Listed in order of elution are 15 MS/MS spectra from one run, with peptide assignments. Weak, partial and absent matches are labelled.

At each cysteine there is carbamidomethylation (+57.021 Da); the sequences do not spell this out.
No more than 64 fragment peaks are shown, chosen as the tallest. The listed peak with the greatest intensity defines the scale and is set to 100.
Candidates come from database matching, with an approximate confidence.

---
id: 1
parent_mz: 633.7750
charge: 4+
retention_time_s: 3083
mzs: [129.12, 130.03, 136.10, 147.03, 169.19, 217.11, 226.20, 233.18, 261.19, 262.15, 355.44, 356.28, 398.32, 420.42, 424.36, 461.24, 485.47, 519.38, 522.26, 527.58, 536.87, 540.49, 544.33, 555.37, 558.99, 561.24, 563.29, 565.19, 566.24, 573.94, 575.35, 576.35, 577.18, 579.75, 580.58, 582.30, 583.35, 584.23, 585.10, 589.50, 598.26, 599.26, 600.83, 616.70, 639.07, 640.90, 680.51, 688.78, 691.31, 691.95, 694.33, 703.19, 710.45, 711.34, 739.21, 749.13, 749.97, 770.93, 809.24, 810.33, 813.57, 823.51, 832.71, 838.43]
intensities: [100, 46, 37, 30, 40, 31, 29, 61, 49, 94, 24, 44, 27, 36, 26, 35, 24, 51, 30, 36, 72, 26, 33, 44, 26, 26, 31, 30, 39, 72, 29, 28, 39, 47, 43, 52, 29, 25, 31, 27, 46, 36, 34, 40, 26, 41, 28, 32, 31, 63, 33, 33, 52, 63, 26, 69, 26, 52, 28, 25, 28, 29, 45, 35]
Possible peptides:
  KT(ph)LS(ph)DSDEDDDDVVKKPSHNK (0.35)
  KTLS(ph)DS(ph)DEDDDDVVKKPSHNK (0.35)
  KT(ph)LSDS(ph)DEDDDDVVKKPSHNK (0.30)
These differ only in where the modification sits.
From protein: RNA polymerase-associated protein CTR9 (CTR9, P89105)
Protein positions: 1012-1032
Protein's organism: Saccharomyces cerevisiae
Fragment ions (best match): 129.12 = y1-H2O, 147.03 = y1, 261.19 = y2, 398.32 = y3, 485.47 = y4, 582.30 = y5, 691.31 = b11(2+) or y12(2+), 694.33 = b6-H3PO4, 710.45 = y6, 749.13 = y13(2+) or b12(2+), 809.24 = b7-H3PO4, 813.57 = y14(2+), 838.43 = y7

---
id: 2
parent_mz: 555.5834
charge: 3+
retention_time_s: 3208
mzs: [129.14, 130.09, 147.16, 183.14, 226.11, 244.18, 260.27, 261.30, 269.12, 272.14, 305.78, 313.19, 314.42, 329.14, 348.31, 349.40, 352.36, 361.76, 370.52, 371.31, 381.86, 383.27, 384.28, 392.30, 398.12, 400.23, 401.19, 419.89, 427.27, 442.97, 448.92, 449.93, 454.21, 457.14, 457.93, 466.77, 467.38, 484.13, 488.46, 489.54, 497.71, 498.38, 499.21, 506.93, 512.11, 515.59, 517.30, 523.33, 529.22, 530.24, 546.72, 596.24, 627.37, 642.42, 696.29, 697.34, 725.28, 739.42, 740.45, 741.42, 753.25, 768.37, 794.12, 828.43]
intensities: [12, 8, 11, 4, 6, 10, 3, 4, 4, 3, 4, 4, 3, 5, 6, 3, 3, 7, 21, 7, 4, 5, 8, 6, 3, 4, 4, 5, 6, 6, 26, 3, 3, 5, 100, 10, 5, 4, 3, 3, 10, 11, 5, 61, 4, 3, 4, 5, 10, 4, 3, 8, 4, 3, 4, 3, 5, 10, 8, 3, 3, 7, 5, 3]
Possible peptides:
  RS(ph)SANESNPLHMNK (0.70)
  RSS(ph)ANESNPLHMNK (0.30)
These differ only in where the modification sits.
From protein: Serine/threonine-protein kinase KSP1 (KSP1, P38691)
Protein positions: 882-895
Protein's organism: Saccharomyces cerevisiae
Fragment ions (best match): 129.14 = a1 or y1-H2O, 147.16 = y1, 226.11 = b2-H3PO4, 244.18 = y2-NH3, 313.19 = b3-H3PO4, 370.52 = y6(2+), 384.28 = b4-H3PO4, 392.30 = y3, 427.27 = y7(2+), 506.93 = b13(3+), 529.22 = y4, 530.24 = y4 isotope, 596.24 = b5, 627.37 = b6-H3PO4, 642.42 = y5, 725.28 = b6, 739.42 = y6, 828.43 = b8-H3PO4

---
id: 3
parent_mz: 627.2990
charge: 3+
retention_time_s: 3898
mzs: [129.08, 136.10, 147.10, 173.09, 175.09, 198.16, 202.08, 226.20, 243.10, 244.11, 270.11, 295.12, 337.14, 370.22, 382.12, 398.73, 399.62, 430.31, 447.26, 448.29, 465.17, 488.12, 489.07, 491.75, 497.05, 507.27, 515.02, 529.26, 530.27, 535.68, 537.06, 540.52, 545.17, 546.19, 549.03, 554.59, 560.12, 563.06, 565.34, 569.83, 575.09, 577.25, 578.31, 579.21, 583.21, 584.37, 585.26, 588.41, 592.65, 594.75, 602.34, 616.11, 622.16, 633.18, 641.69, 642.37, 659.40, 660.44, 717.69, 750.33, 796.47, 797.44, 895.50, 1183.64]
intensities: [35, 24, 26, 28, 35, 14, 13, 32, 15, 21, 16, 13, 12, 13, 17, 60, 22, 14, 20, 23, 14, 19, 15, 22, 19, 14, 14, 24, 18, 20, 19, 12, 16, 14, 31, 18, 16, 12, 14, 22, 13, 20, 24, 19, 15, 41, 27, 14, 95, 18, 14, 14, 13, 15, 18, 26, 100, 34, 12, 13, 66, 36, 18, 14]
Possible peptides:
  QNS(ph)STVSSNVHGNTIVR (0.50)
  QNSS(ph)TVSSNVHGNTIVR (0.35)
  QNSST(ph)VSSNVHGNTIVR (0.10)
These differ only in where the modification sits.
From protein: Chromatin structure-remodeling complex protein RSC30 (RSC30, P38781)
Protein positions: 133-149
Protein's organism: Saccharomyces cerevisiae
Fragment ions (best match): 175.09 = y1, 243.10 = b2, 370.22 = y3-NH3, 382.12 = a3, 398.73 = y7(2+), 448.29 = y8(2+), 497.05 = b4, 549.03 = y10(2+), 592.65 = y11(2+), 594.75 = prec-H3PO4(3+), 602.34 = y5, 659.40 = y6, 660.44 = y6 isotope, 796.47 = y7, 797.44 = y7 isotope, 895.50 = y8, 1183.64 = y11

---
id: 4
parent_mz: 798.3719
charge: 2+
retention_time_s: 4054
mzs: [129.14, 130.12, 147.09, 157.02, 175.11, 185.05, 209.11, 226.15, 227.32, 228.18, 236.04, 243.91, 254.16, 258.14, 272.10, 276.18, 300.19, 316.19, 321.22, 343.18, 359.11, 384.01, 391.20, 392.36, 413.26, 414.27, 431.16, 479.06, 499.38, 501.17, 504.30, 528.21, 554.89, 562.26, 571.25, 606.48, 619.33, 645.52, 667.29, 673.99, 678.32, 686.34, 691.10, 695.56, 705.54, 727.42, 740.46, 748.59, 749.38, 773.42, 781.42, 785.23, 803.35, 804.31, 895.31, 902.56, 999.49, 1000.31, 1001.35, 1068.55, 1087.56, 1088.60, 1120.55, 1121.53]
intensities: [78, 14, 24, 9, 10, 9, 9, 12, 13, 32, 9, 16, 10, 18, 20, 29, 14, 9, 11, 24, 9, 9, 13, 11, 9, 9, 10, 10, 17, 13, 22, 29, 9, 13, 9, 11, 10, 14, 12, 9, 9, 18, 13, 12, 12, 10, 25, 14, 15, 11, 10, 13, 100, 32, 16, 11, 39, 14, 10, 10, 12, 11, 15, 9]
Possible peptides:
  VKDSS(ph)PVPSDLDEK (0.80)
  VKDS(ph)SPVPSDLDEK (0.20)
These differ only in where the modification sits.
From protein: Altered inheritance of mitochondria protein 3 (AIM3, P38266)
Protein positions: 839-852
Protein's organism: Saccharomyces cerevisiae
Fragment ions (best match): 129.14 = y1-H2O, 147.09 = y1, 228.18 = b2, 258.14 = y2-H2O, 276.18 = y2, 343.18 = b3, 391.20 = y3, 413.26 = b4-NH3, 504.30 = y4, 619.33 = y5, 803.35 = y7, 804.31 = y7 isotope, 902.56 = y8, 999.49 = y9, 1000.31 = y9 isotope, 1068.55 = y10-H3PO4

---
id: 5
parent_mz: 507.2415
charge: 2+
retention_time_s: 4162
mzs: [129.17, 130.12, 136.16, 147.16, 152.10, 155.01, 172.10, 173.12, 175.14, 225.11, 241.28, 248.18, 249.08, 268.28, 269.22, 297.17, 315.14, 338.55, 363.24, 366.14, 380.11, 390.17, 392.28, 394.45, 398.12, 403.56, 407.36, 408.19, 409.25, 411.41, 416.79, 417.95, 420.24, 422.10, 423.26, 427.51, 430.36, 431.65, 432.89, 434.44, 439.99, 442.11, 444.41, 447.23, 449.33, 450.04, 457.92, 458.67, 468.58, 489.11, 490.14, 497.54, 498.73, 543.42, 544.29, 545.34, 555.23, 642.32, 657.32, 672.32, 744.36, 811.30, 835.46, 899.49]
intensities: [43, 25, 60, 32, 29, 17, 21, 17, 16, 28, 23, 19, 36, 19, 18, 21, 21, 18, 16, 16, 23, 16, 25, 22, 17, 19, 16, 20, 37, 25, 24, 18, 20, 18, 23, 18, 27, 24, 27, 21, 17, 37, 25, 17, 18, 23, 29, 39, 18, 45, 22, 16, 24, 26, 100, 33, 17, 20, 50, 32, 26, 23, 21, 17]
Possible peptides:
  NGSINS(ph)LTK (0.65)
  NGSINSLT(ph)K (0.20)
  NGS(ph)INSLTK (0.15)
These differ only in where the modification sits.
From protein: Myosin tail region-interacting protein MTI1 (BBC1, P47068)
Protein positions: 629-637
Protein's organism: Saccharomyces cerevisiae
Fragment ions (best match): 129.17 = y1-H2O, 147.16 = y1, 155.01 = b2-NH3, 172.10 = b2, 248.18 = y2, 430.36 = y4-H3PO4, 458.67 = prec-H3PO4(2+), 544.29 = y5-H3PO4, 545.34 = y5-H3PO4 isotope, 555.23 = b6-H3PO4, 642.32 = y5, 657.32 = y6-H3PO4, 744.36 = y7-H3PO4, 899.49 = y8

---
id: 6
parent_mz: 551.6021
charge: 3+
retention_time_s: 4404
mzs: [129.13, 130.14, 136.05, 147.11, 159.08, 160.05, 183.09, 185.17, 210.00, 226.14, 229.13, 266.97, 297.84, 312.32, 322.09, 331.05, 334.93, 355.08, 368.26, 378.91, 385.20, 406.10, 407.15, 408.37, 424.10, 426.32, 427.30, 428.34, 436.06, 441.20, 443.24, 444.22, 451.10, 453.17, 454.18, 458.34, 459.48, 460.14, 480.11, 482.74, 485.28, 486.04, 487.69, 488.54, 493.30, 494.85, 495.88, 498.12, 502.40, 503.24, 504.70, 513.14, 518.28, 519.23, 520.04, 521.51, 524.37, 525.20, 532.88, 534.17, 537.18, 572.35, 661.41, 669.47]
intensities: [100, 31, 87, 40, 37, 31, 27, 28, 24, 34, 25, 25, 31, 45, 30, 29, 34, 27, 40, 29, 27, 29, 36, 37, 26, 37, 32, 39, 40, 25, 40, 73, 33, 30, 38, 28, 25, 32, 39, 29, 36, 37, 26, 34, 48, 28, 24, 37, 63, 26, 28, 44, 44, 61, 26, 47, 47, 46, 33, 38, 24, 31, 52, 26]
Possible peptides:
  KM(ox)SFSGYS(ph)PKPISK (0.45)
  KM(ox)SFS(ph)GYSPKPISK (0.20)
  KM(ox)S(ph)FSGYSPKPISK (0.20)
  KM(ox)SFSGY(ph)SPKPISK (0.15)
These differ only in where the modification sits.
From protein: Lysophospholipid acyltransferase (ALE1, Q08548)
Protein positions: 603-616
Protein's organism: Saccharomyces cerevisiae
Fragment ions (best match): 136.05 = Imm-Y, 147.11 = y1, 444.22 = y4, 519.23 = prec-H3PO4(3+), 572.35 = y5 or y10(2+), 669.47 = y6

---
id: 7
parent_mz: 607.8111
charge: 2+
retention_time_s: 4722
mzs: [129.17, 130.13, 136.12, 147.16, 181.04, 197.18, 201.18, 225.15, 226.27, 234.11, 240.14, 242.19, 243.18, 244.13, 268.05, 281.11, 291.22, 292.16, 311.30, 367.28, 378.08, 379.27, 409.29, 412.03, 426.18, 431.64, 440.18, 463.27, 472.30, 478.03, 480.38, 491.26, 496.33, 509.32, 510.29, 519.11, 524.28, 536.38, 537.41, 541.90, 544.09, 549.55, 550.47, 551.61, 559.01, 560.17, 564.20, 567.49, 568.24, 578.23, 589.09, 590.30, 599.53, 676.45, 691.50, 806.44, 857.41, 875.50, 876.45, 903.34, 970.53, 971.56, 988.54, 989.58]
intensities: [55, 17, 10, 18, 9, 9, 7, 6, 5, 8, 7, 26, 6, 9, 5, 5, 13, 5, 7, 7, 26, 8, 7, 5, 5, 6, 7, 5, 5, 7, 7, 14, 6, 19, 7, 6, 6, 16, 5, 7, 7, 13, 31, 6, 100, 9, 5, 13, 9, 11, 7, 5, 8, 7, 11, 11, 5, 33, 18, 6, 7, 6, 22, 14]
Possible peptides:
  KLS(ph)DLSLSGSK (0.99)
Modifications: phosphorylation on S3
Bond coverage: 9 of 10
From protein: Bud emergence protein 1 (BEM1, P29366)
Protein positions: 456-466
Protein's organism: Saccharomyces cerevisiae
Order not fixed by the main ion series: K1-L2
Fragment ions: 129.17 = y1-H2O, 147.16 = y1, 225.15 = b2-NH3, 234.11 = y2, 242.19 = b2, 291.22 = y3, 311.30 = b3-H3PO4, 378.08 = y4, 379.27 = y4 isotope, 409.29 = b3, 426.18 = b4-H3PO4, 491.26 = y5, 524.28 = b4, 559.01 = prec-H3PO4(2+), 578.23 = y6, 691.50 = y7, 806.44 = y8, 875.50 = y9-H3PO4, 876.45 = y9-H3PO4 isotope, 970.53 = b10-H3PO4, 988.54 = y10-H3PO4, 989.58 = y10-H3PO4 isotope

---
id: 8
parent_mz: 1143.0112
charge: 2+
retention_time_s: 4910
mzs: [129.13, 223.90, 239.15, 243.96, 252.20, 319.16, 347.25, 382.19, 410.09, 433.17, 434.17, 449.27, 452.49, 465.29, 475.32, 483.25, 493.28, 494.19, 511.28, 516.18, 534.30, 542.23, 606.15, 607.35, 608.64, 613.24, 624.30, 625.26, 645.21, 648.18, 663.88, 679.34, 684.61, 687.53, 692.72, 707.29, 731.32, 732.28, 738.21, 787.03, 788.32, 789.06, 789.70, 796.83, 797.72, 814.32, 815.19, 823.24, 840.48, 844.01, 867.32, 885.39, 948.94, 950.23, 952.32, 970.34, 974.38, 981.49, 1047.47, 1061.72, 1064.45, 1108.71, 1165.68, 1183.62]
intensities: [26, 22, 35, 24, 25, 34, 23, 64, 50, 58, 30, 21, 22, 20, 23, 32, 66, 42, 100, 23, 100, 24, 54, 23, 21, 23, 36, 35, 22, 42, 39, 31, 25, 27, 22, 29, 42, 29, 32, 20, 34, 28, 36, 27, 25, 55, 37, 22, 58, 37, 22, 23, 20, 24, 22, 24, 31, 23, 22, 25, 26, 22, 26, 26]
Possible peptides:
  SANHTLTDELTTATT(ph)NTNGDK (0.35)
  SANHTLTDELTTAT(ph)TNTNGDK (0.35)
  SANHTLTDELTT(ph)ATTNTNGDK (0.20)
These differ only in where the modification sits.
From protein: GTP-binding protein RHO5 (RHO5, P53879)
Protein positions: 228-248
Protein's organism: Saccharomyces cerevisiae
Fragment ions (best match): 129.13 = y1-H2O, 319.16 = y3, 382.19 = a4, 410.09 = b4, 433.17 = y4, 483.25 = a5, 493.28 = b5-H2O, 511.28 = b5, 516.18 = y5-H2O, 534.30 = y5, 606.15 = b6-H2O, 624.30 = b6, 648.18 = y6, 707.29 = b7-H2O, 731.32 = y7-H3PO4, 823.24 = b8-NH3, 840.48 = b8, 952.32 = b9-NH3, 1064.45 = b10-H2O or y19(2+), 1165.68 = b11-H2O, 1183.62 = b11

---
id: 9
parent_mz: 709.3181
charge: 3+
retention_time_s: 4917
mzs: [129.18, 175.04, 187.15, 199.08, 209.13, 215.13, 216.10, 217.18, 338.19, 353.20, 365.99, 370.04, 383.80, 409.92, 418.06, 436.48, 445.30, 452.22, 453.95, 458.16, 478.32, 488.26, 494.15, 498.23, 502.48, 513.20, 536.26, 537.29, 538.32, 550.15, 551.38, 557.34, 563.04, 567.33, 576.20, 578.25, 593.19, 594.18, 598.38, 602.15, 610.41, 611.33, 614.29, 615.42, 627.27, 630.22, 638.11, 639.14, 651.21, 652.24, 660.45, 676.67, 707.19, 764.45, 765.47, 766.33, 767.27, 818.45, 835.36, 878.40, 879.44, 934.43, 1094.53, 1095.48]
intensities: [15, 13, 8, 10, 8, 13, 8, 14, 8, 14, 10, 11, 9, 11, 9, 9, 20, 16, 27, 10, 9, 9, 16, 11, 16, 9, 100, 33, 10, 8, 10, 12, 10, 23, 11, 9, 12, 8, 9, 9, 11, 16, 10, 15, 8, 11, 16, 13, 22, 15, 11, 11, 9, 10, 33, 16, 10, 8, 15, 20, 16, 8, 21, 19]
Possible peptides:
  TNHVDAQS(ph)VSELNDPTYR (0.90)
  TNHVDAQSVS(ph)ELNDPTYR (0.05)
These differ only in where the modification sits.
Modifications: phosphorylation on S8
Bond coverage: 10 of 17
From protein: Protein ECM3 (ECM3, Q99252)
Protein positions: 271-288
Protein's organism: Saccharomyces cerevisiae
Order not fixed by the main ion series: T1-H3, A6-V9, S10-E11, P15-T16
Fragment ions (best match): 175.04 = y1, 199.08 = b2-NH3, 338.19 = y2, 353.20 = b3, 452.22 = b4, 536.26 = y4, 537.29 = y4 isotope, 551.38 = b10-H2O(2+), 567.33 = b5, 651.21 = y5, 676.67 = prec-H3PO4(3+), 765.47 = y6, 835.36 = b8-H3PO4 or b15-H2O(2+), 878.40 = y7, 934.43 = b9-H3PO4, 1094.53 = y9

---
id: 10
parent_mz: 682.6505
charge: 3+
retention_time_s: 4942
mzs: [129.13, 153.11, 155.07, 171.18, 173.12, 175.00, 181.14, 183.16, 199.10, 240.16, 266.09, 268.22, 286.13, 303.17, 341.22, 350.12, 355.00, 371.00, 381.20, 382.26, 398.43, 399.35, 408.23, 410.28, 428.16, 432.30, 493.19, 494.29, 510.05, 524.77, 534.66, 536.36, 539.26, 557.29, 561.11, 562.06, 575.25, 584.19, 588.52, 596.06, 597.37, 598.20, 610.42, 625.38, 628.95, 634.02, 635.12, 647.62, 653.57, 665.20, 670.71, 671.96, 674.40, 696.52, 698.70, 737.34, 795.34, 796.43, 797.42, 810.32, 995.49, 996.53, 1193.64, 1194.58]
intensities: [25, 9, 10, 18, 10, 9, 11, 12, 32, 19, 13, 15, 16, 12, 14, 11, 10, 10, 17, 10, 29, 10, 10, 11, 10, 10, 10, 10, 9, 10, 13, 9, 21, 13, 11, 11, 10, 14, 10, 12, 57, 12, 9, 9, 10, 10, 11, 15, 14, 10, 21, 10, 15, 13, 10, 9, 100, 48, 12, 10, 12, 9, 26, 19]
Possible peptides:
  ES(ph)ISGTPTPTSIPHEEQR (0.45)
  ESIS(ph)GTPTPTSIPHEEQR (0.30)
  ESISGT(ph)PTPTSIPHEEQR (0.25)
These differ only in where the modification sits.
From protein: Pyridoxamine 5'-phosphate oxidase homolog (YPR172W, Q06608)
Protein positions: 96-113
Protein's organism: Saccharomyces cerevisiae
Fragment ions (best match): 175.00 = y1, 199.10 = b2-H3PO4, 286.13 = y2-NH3, 303.17 = y2, 410.28 = b3, 432.30 = y3, 557.29 = b6-H3PO4, 561.11 = y4 or b11-H2O(2+), 584.19 = y16(3+), 597.37 = y10(2+), 696.52 = y12(2+), 795.34 = y6, 796.43 = y6 isotope, 995.49 = y8, 996.53 = y8 isotope, 1193.64 = y10, 1194.58 = y10 isotope

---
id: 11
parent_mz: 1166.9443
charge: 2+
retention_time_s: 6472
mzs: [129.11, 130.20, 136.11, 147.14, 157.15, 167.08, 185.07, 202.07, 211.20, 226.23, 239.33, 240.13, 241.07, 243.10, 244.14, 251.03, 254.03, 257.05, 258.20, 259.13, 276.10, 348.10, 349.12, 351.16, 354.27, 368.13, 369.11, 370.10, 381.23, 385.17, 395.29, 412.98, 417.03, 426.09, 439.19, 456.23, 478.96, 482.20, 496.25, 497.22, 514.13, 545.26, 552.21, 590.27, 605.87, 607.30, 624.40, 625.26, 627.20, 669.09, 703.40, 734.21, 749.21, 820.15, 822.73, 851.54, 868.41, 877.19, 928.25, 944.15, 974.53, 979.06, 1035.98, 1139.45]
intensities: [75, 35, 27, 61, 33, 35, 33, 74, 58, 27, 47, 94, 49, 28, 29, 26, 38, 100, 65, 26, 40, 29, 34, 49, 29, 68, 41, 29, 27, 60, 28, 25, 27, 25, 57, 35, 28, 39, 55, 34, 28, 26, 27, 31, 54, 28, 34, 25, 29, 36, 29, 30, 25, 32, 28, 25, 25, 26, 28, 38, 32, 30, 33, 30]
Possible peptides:
  DYS(ph)PSSDACLECSNDLYEK (0.65)
  DYSPSS(ph)DACLECSNDLYEK (0.10)
  DYSPS(ph)SDACLECSNDLYEK (0.05)
  DYSPSSDACLECS(ph)NDLYEK (0.05)
These differ only in where the modification sits.
From protein: Spindle pole body component SPC42 (SPC42, P36094)
Protein positions: 324-342
Protein's organism: Saccharomyces cerevisiae
Fragment ions (best match): 129.11 = y1-H2O, 136.11 = Imm-Y, 147.14 = y1, 251.03 = a2, 276.10 = y2, 348.10 = b3-H3PO4, 439.19 = y3, 552.21 = y4, 734.21 = b7-H3PO4, 868.41 = y7, 979.06 = y17-H3PO4(2+), 1139.45 = y9-H2O

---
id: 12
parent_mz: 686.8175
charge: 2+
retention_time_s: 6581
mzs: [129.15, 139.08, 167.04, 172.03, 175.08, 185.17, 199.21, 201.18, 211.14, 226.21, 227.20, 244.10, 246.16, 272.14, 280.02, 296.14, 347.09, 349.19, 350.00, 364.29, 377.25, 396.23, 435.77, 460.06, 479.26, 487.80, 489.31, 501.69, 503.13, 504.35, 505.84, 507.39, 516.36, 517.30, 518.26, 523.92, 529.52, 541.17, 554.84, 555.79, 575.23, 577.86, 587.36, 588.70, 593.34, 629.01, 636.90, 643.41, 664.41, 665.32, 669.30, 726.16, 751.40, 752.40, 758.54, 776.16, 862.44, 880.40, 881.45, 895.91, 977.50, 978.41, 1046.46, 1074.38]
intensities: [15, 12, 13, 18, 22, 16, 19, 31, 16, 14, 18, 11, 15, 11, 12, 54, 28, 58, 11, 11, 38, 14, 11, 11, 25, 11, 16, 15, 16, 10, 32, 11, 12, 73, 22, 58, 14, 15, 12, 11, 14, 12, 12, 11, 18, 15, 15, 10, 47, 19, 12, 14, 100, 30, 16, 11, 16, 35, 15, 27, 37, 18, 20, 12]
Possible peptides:
  EVS(ph)PESFGLTAR (0.99)
Modifications: phosphorylation on S3
Bond coverage: 8 of 11
From protein: Protein KRI1 (KRI1, P42846)
Protein positions: 484-495
Protein's organism: Saccharomyces cerevisiae
Order not fixed by the main ion series: E1-S3, G8-L9
Fragment ions: 175.08 = y1, 201.18 = a2, 211.14 = b2-H2O, 246.16 = y2, 347.09 = y3, 396.23 = b3, 489.31 = y9(2+), 517.30 = y5, 518.26 = y5 isotope, 523.92 = y10-H3PO4(2+), 664.41 = y6, 665.32 = y6 isotope, 751.40 = y7, 752.40 = y7 isotope, 862.44 = y8-H2O, 880.40 = y8, 881.45 = y8 isotope, 977.50 = y9, 978.41 = y9 isotope, 1046.46 = y10-H3PO4

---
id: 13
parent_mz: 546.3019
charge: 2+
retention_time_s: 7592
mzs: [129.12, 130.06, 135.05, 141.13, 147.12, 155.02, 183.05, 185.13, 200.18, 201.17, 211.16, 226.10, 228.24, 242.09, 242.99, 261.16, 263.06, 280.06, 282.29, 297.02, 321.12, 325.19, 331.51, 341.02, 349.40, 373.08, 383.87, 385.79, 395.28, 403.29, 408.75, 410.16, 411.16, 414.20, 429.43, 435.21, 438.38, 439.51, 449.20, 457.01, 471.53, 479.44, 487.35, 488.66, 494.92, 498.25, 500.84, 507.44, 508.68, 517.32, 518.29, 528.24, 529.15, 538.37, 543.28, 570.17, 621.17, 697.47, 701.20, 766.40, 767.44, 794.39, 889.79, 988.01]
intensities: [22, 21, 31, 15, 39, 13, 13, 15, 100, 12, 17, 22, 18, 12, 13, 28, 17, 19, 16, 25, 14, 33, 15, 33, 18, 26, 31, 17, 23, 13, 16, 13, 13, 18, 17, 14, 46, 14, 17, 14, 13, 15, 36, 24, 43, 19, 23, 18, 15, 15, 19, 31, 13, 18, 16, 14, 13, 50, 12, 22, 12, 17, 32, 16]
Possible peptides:
  NLS(ph)PINLLK (0.99)
Modifications: phosphorylation on S3
Bond coverage: 4 of 8
From protein: Arrestin-related trafficking adapter 3 (ALY2, P47029)
Protein positions: 211-219
Protein's organism: Saccharomyces cerevisiae
Order not fixed by the main ion series: N1-L2, P4-I5, N6-L8
Fragment ions: 129.12 = y1-H2O, 147.12 = y1, 200.18 = a2, 211.16 = b2-NH3, 228.24 = b2, 349.40 = y6(2+), 383.87 = y7-H3PO4(2+), 395.28 = b3, 487.35 = y4, 697.47 = y6, 766.40 = y7-H3PO4, 767.44 = y7-H3PO4 isotope

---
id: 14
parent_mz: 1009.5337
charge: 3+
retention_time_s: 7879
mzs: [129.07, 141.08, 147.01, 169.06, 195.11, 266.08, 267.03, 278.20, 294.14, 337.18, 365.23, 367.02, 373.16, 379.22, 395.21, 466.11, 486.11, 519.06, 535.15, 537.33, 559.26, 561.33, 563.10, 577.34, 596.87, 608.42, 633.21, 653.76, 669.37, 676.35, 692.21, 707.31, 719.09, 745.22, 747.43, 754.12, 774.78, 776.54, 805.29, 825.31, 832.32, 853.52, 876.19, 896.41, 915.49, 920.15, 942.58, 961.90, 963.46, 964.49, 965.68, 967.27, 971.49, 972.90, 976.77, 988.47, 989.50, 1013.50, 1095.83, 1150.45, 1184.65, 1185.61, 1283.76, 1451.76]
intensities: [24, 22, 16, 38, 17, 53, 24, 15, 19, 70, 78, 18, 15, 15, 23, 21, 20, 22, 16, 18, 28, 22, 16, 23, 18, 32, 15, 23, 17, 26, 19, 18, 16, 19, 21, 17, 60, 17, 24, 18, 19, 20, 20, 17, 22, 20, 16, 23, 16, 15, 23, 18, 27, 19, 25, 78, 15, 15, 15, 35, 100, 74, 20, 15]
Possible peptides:
  APPVTAAPLPSVT(ph)PVPPAVPVPQANTSNEK (0.90)
  APPVTAAPLPS(ph)VTPVPPAVPVPQANTSNEK (0.10)
These differ only in where the modification sits.
Modifications: phosphorylation on T13
Bond coverage: 14 of 29
From protein: Actin cytoskeleton-regulatory complex protein PAN1 (PAN1, P32521)
Protein positions: 1309-1338
Protein's organism: Saccharomyces cerevisiae
Order not fixed by the main ion series: A1-P2, T5-A6, P8-P10, T13-V15, P17-A18, V19-V21, P22-A24, N25-E29
Fragment ions (best match): 129.07 = y1-H2O, 141.08 = a2, 147.01 = y1, 169.06 = b2, 266.08 = b3, 337.18 = a4, 365.23 = b4, 373.16 = y3-NH3, 537.33 = b6, 608.42 = b7, 692.21 = y6, 774.78 = y15(2+), 915.49 = b10, 963.46 = y18(2+), 971.49 = y9-NH3 or b21-H3PO4(2+), 988.47 = y9, 989.50 = y9 isotope, 1013.50 = y19(2+), 1184.65 = y11 or b13-H3PO4, 1283.76 = y12, 1451.76 = y14

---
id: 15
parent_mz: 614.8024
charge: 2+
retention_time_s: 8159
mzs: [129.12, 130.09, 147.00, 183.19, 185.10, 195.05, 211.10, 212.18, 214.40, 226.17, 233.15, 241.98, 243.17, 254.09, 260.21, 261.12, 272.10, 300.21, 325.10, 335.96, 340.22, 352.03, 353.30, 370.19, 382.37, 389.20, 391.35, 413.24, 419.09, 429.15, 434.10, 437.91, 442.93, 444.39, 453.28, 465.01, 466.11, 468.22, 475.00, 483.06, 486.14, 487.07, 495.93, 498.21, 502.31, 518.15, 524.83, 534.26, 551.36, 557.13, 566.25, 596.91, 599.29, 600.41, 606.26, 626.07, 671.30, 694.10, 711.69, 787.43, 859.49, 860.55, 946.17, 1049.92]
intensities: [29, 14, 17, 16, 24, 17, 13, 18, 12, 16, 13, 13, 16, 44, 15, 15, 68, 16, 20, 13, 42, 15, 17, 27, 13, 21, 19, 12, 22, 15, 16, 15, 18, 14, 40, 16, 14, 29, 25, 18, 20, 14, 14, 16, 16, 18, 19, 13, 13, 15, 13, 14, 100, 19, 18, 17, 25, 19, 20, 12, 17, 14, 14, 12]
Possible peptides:
  S(ph)SDFLPIELK (0.55)
  SS(ph)DFLPIELK (0.45)
These differ only in where the modification sits.
From protein: Protein SBE22 (SBE22, P38814)
Protein positions: 459-468
Protein's organism: Saccharomyces cerevisiae
Fragment ions (best match): 129.12 = y1-H2O, 147.00 = y1, 243.17 = y2-NH3, 260.21 = y2, 272.10 = b3-H3PO4, 300.21 = y5(2+), 352.03 = b3-H2O, 370.19 = b3, 389.20 = y3, 419.09 = b4-H3PO4, 502.31 = y4, 599.29 = y5, 600.41 = y5 isotope, 859.49 = y7

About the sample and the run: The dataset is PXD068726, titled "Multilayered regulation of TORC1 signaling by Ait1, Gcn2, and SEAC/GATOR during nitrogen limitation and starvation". The sample comes from Saccharomyces cerevisiae. Proteins were cut into peptides with trypsin. Instrument: Orbitrap Fusion Lumos. The fragment scans are low resolution (about ±0.5 m/z).